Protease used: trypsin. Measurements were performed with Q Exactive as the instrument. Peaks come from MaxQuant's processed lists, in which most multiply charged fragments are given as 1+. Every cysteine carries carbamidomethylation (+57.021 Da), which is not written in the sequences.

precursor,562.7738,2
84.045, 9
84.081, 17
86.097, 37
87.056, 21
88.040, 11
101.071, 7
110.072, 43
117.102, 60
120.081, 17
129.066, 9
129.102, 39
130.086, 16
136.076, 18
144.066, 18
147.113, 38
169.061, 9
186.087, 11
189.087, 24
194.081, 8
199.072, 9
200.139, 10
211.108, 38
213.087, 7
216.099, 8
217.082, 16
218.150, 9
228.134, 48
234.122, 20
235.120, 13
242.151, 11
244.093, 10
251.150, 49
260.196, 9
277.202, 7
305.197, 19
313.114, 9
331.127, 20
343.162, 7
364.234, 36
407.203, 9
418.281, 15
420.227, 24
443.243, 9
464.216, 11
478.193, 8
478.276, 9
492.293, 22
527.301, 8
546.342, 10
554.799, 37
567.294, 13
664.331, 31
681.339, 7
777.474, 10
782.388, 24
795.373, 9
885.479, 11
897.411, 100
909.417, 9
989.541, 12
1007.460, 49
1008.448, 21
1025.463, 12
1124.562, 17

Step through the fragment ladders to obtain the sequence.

The precursor appears at m/z 562.7738 with charge 2+; its neutral mass is 1123.533 Da.

y series (read from the C-terminus; start 19.018, water plus a proton):
y1 147.113: +128.095 = K
y2 260.196: +113.083 = L/I
y3 420.227: +160.031 = C(+57.02)
y4 567.294: +147.067 = F
y5 681.339: +114.045 = N
y6 782.388: +101.049 = T
y7 897.411: +115.023 = D
y8 1025.463: +128.052 = Q
Going from the last y ion to the whole peptide (MH+): 99.08 = V

b fragments, read from the N-terminus, starting with one proton (1.007):
b2 228.134: +227.127 = a gap that could be A + R, or L/I + N, or Q + V
b3 343.162: +115.028 = D

The matching peptide is VQDTNFCIK; 1123.533 Da is its calculated mass. The ladders do not distinguish L from I.

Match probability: 0.99
Fragment ions: 84.045 (imm. Q-NH3) | 84.081 (imm. K-NH3) | 86.097 (imm. L/I) | 87.056 (imm. N) | 88.040 (imm. D) | 101.071 (imm. Q) | 120.081 (imm. F) | 129.102 (y1-H2O) | 130.086 (y1-NH3) | 147.113 (y1) | 200.139 (a2) | 211.108 (b2-NH3) | 228.134 (b2) | 260.196 (y2) | 313.114 (DTN-H2O internal) | 331.127 (DTN internal) | 343.162 (b3) | 420.227 (y3) | 478.193 (DTNF internal) | 567.294 (y4) | 681.339 (y5) | 782.388 (y6) | 897.411 (y7) | 1007.460 (y8-H2O) | 1008.448 (y8-NH3) | 1025.463 (y8)